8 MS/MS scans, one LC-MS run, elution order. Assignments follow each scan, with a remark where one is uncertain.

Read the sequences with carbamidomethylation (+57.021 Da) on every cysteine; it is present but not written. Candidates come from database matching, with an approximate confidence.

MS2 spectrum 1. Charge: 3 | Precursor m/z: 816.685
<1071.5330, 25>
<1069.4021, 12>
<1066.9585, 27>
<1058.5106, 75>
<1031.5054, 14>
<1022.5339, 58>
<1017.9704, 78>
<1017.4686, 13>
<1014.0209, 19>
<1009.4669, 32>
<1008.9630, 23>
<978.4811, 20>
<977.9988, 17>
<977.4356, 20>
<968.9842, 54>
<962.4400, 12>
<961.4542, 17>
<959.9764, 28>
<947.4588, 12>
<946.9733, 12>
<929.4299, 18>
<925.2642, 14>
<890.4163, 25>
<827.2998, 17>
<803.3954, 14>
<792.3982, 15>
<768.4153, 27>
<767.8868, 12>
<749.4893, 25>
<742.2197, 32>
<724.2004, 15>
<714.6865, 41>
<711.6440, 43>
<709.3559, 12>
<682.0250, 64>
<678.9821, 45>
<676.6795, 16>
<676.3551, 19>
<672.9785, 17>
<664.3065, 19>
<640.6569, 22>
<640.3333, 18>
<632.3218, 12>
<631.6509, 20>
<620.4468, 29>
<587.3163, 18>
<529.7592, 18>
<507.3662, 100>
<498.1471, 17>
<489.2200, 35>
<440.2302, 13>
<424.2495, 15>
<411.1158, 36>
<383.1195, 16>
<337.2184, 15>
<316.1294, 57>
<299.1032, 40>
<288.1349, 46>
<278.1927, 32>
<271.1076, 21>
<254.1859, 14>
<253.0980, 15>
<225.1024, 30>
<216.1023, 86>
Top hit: WEPGSVR(+6)HS(ph)TS(ph)PASSEYSWK(+4)
Est. probability: 35%
Runners-up: WEPGS(ph)VR(+6)HSTS(ph)PASSEYSWK(+4) - 20%; WEPGSVR(+6)HST(ph)S(ph)PASSEYSWK(+4) - 15%; WEPGS(ph)VR(+6)HS(ph)TSPASSEYSWK(+4) - 5%
Positional isomers that this scan does not fully resolve.
Peak annotations under the best match: 337.2184 y2+, 424.2495 y3+, 587.3163 y4+, 803.3954 y6+, 890.4163 y7+, 961.4542 y8+, 1058.5106 y9+, 529.7592 y9++, 1066.9585 y18++, 711.6440 y18+++, 316.1294 b2+, 1017.9704 y18-H3PO4++, 288.1349 a2+

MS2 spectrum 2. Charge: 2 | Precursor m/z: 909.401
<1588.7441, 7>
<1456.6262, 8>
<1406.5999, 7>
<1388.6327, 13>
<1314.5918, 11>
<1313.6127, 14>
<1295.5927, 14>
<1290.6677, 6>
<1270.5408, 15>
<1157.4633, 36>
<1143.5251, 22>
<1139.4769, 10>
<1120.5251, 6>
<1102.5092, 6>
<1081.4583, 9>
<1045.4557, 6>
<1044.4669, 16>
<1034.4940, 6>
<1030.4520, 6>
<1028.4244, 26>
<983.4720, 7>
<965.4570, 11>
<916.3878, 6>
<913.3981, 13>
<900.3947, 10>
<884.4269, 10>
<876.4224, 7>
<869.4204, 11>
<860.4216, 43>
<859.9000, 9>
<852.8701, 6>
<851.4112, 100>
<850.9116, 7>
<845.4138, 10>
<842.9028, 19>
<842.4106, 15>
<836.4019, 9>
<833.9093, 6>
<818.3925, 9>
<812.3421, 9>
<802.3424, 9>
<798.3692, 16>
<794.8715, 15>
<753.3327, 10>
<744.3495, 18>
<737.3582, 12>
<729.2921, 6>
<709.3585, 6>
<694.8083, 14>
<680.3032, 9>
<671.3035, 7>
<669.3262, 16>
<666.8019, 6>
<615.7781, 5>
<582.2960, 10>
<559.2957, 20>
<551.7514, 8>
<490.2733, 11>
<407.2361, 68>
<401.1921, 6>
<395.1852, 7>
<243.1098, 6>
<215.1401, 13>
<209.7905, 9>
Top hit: ITVGNDHFCVST(ph)PER(+6)
Est. probability: 95%
Peak annotations: 407.2361 y3+, 1081.4583 y8+, 802.3424 y13++, 852.8701 y14++, 215.1401 b2+, 737.3582 b7+, 884.4269 b8+, 1044.4669 b9+, 1143.5251 b10+, 615.7781 b11++, 490.2733 y4-H3PO4+, 836.4019 y7-H3PO4+, 983.4720 y8-H3PO4+, 1120.5251 y9-H3PO4+, 1406.5999 y12-H3PO4+, 582.2960 b6-H2O+, 1313.6127 b12-H3PO4+, 860.4216 p-H3PO4++, 900.3947 p-H2O++

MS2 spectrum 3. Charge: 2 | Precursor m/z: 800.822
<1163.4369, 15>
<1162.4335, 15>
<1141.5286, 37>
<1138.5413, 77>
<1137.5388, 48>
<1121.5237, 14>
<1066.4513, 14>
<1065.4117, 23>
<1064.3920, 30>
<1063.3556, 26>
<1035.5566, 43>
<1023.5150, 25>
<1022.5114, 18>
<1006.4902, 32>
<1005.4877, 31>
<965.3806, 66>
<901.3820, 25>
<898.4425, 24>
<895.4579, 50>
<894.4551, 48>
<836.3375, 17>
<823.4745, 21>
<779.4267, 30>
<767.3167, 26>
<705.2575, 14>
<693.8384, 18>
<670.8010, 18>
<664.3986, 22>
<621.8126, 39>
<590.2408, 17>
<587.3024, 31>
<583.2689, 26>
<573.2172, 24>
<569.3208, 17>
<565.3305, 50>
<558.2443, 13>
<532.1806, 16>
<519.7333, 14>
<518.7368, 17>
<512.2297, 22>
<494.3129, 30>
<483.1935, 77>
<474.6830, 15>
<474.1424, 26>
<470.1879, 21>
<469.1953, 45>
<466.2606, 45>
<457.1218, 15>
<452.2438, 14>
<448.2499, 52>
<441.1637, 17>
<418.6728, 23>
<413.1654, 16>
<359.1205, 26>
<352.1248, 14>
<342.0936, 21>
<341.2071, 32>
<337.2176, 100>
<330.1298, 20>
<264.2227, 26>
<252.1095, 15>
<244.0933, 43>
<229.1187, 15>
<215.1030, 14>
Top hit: SGSS(ph)S(ph)PDSEITELK(+4)
Est. probability: 20%
Runners-up: S(ph)GSSS(ph)PDSEITELK(+4) - 10%; SGS(ph)SS(ph)PDSEITELK(+4) - 10%
Positional isomers that this scan does not fully resolve.
Peak annotations under the best match: 264.2227 y2+, 494.3129 y4+, 823.4745 y7+, 1035.5566 y9+

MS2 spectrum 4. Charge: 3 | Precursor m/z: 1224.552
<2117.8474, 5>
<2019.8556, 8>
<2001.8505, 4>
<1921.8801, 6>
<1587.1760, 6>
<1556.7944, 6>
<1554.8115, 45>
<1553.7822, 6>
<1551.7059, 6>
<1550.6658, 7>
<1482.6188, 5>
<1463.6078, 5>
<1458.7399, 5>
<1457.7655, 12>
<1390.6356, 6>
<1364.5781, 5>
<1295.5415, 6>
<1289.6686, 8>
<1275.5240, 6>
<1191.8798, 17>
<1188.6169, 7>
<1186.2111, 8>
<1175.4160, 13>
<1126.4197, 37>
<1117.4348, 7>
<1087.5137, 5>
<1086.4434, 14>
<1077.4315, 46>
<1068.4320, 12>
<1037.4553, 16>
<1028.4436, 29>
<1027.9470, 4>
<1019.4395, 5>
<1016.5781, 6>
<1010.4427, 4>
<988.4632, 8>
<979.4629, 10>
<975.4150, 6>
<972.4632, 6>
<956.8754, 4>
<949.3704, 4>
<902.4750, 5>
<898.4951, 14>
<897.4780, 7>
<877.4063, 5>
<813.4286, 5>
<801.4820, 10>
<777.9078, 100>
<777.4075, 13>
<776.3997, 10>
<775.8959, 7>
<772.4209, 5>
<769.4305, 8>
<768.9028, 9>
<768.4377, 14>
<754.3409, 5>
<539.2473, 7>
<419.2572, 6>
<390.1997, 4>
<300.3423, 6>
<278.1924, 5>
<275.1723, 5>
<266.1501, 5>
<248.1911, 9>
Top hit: T(ph)SSVVEEHFQAS(ph)VSPTEAAPPATGDQSPGLGTQPK(+4)
Est. probability: 25%
Runners-up: T(ph)SSVVEEHFQASVS(ph)PTEAAPPATGDQSPGLGTQPK(+4) - 20%; TSS(ph)VVEEHFQAS(ph)VSPTEAAPPATGDQSPGLGTQPK(+4) - 10%; TSS(ph)VVEEHFQASVS(ph)PTEAAPPATGDQSPGLGTQPK(+4) - 10%
Positional isomers that this scan does not fully resolve.
Peak annotations under the best match: 248.1911 y2+, 801.4820 y8+, 1016.5781 y10+, 1188.6169 y12+, 1289.6686 y13+, 1457.7655 y15+, 1554.8115 y16+, 777.9078 y16++, 813.4286 y17++, 949.3704 b8+, 1295.5415 b11+, 2117.8474 b19+, 768.9028 y16-H2O++, 1364.5781 b12-H3PO4+, 1463.6078 b13-H3PO4+, 1550.6658 b14-H3PO4+, 2019.8556 b19-H3PO4+, 1010.4427 b19-H3PO4++, 1191.8798 p-H3PO4+++, 266.1501 int(APP), 539.2473 int(PPATGD)

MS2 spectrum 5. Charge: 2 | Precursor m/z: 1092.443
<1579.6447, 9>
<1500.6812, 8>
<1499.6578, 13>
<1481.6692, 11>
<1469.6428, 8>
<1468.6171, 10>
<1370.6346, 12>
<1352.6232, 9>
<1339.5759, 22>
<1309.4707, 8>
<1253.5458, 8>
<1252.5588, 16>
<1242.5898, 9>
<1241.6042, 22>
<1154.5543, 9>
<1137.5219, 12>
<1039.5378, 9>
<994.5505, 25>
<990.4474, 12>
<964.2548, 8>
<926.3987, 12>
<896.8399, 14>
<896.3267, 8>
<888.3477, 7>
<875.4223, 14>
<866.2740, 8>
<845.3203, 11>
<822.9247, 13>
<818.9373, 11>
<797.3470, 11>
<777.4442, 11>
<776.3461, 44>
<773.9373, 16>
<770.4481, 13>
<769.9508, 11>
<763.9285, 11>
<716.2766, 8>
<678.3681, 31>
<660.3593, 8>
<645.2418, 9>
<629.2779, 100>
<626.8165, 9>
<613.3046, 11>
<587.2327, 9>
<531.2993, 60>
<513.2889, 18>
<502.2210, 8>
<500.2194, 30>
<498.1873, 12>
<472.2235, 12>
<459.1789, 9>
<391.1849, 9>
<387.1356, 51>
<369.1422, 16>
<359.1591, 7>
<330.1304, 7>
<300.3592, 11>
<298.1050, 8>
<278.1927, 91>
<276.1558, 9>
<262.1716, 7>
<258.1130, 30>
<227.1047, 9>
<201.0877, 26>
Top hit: AEGEAEEESDFDVFPSS(ph)PR(+6)
Est. probability: 95%
Peak annotations: 278.1927 y2+, 629.2779 y5+, 776.3461 y6+, 875.4223 y7+, 990.4474 y8+, 1137.5219 y9+, 1339.5759 y11+, 1468.6171 y12+, 201.0877 b2+, 258.1130 b3+, 587.2327 b6+, 716.2766 b7+, 845.3203 b8+, 1309.4707 b12+, 531.2993 y5-H3PO4+, 678.3681 y6-H3PO4+, 777.4442 y7-H3PO4+, 1039.5378 y9-H3PO4+, 1154.5543 y10-H3PO4+, 1241.6042 y11-H3PO4+, 1370.6346 y12-H3PO4+, 1579.6447 y13-H2O+, 369.1422 b4-H2O+, 330.1304 int(EAE)

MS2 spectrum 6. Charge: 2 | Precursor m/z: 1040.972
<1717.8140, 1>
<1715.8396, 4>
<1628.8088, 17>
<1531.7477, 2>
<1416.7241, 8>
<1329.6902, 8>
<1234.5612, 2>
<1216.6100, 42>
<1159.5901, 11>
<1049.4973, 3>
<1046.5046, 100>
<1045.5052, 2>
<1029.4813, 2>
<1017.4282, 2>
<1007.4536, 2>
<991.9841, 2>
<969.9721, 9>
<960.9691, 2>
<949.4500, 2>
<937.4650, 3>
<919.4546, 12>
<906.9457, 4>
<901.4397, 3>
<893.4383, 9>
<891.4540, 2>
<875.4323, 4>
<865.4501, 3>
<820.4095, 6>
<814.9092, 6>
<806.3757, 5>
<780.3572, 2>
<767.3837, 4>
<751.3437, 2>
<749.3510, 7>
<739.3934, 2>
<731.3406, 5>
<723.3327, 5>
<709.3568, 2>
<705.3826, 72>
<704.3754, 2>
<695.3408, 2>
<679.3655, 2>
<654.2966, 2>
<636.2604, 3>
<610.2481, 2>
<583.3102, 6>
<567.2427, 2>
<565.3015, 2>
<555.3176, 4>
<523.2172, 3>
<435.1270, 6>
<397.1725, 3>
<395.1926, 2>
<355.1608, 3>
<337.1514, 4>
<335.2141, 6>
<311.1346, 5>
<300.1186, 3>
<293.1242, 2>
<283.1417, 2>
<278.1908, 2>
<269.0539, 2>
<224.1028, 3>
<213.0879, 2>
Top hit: TS(ph)PSPDSLGLPEDPCLGPR(+6)
Est. probability: 85%
Runners-up: T(ph)SPSPDSLGLPEDPCLGPR(+6) - 10%
Positional isomers that this scan does not fully resolve.
Peak annotations under the best match: 278.1908 y2+, 335.2141 y3+, 705.3826 y6+, 820.4095 y7+, 949.4500 y8+, 1046.5046 y9+, 1159.5901 y10+, 1216.6100 y11+, 1329.6902 y12+, 1416.7241 y13+, 1531.7477 y14+, 1628.8088 y15+, 814.9092 y15++, 1715.8396 y16+, 906.9457 y17++, 269.0539 b2+, 1029.4813 y9-NH3+, 355.1608 b4-H3PO4+, 435.1270 b4-H2O+, 567.2427 b6-H3PO4+, 937.4650 b10-H3PO4+, 1017.4282 b10-H2O+, 991.9841 p-H3PO4++, 213.0879 int(PD), 300.1186 int(SPD), 397.1725 int(PSPD), 583.3102 int(PDSLGL)

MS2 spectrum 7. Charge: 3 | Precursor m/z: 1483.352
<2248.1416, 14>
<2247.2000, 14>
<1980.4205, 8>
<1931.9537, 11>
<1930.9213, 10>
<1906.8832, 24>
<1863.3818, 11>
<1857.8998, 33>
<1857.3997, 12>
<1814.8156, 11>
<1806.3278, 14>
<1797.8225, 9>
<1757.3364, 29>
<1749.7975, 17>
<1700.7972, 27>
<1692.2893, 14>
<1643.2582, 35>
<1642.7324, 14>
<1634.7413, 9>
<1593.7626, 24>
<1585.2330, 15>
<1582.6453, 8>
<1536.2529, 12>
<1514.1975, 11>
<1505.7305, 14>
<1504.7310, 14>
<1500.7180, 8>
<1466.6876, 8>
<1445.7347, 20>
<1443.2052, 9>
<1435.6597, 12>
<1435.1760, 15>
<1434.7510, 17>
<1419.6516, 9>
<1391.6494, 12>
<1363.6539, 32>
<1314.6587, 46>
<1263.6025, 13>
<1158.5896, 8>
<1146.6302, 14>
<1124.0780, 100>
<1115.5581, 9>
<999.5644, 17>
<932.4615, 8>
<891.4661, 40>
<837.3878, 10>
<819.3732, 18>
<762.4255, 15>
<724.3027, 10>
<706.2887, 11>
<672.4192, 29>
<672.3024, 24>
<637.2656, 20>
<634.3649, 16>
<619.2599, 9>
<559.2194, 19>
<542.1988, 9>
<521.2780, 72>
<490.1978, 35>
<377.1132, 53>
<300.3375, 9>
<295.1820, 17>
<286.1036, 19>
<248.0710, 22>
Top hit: SCELFSIIDVDADQEPSQS(ph)PPR(+6)SEAVLQQEDEGALPENR(+6)
Est. probability: 98%
Peak annotations: 295.1820 y2+, 521.2780 y4+, 634.3649 y5+, 762.4255 y7+, 891.4661 y8+, 1263.6025 y11+, 1391.6494 y12+, 1504.7310 y13+, 1124.0780 y20++, 1363.6539 y24++, 1585.2330 y28++, 1642.7324 y29++, 1692.2893 y30++, 1749.7975 y31++, 1806.3278 y32++, 248.0710 b2+, 377.1132 b3+, 490.1978 b4+, 637.2656 b5+, 724.3027 b6+, 837.3878 b7+, 1115.5581 y20-NH3++, 1158.5896 y21-H3PO4++, 1314.6587 y24-H3PO4++, 1419.6516 y25-NH3++, 1443.2052 y26-H3PO4++, 1500.7180 y27-H3PO4++, 1536.2529 y28-H3PO4++, 1593.7626 y29-H3PO4++, 1700.7972 y31-H3PO4++, 1757.3364 y32-H3PO4++, 1797.8225 y32-NH3++, 1857.3997 y34-H3PO4++, 1930.9213 y35-H3PO4++, 619.2599 b5-H2O+, 706.2887 b6-H2O+, 819.3732 b7-H2O+, 932.4615 b8-H2O+, 1505.7305 y13+ isotope, 1857.8998 y34-H3PO4++ isotope

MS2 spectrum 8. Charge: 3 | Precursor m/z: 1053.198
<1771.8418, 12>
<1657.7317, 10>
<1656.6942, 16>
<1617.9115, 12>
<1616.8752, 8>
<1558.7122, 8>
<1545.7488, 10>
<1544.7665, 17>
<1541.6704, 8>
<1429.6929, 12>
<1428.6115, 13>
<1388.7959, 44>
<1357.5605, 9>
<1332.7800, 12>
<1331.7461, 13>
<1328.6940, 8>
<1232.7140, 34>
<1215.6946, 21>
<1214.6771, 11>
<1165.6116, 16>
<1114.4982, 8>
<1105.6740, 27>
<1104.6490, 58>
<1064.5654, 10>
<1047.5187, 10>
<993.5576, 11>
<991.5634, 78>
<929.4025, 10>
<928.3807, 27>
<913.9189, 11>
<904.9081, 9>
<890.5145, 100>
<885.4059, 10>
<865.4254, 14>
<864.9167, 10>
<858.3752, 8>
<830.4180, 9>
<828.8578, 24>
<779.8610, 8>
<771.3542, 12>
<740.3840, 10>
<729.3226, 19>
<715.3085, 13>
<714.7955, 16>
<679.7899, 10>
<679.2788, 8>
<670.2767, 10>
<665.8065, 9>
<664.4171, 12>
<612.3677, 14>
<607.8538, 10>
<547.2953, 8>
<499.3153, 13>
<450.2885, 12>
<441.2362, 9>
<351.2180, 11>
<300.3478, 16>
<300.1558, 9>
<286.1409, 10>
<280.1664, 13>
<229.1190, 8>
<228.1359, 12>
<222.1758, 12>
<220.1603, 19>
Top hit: VDS(ph)PGR(+6)TEPCTAALDLGVQLTPETLVEAK(+4)
Est. probability: 90%
Runners-up: VDSPGR(+6)T(ph)EPCTAALDLGVQLTPETLVEAK(+4) - 5%
Positional isomers that this scan does not fully resolve.
Peak annotations under the best match: 222.1758 y2+, 351.2180 y3+, 450.2885 y4+, 664.4171 y6+, 890.5145 y8+, 991.5634 y9+, 1104.6490 y10+, 1232.7140 y11+, 1331.7461 y12+, 1388.7959 y13+, 1616.8752 y15+, 928.3807 b8+, 1357.5605 b12+, 679.2788 b12++, 1428.6115 b13+, 714.7955 b13++, 1541.6704 b14+, 771.3542 b14++, 1656.6942 b15+, 828.8578 b15++, 885.4059 b16++, 913.9189 b17++, 1214.6771 y11-H2O+, 1215.6946 y11-NH3+, 607.8538 y11-H2O++, 830.4180 b8-H3PO4+, 670.2767 b12-H2O++, 665.8065 b13-H3PO4++, 1558.7122 b15-H3PO4+, 779.8610 b15-H3PO4++, 864.9167 b17-H3PO4++, 904.9081 b17-H2O++, 1047.5187 p-NH3+++, 228.1359 int(VQ), 229.1190 int(LD), 286.1409 int(DLG), 300.1558 int(ALD), 441.2362 int(LTPE), 547.2953 int(PGR(+6)TE), 865.4254 b17-H3PO4++ isotope

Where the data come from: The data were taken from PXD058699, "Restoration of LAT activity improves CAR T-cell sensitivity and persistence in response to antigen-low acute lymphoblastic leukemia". Sampled organism(s): Homo sapiens. Enzymatic digestion was performed using trypsin. Spectra were acquired by HCD fragmentation; the instrument was Q Exactive HF-X.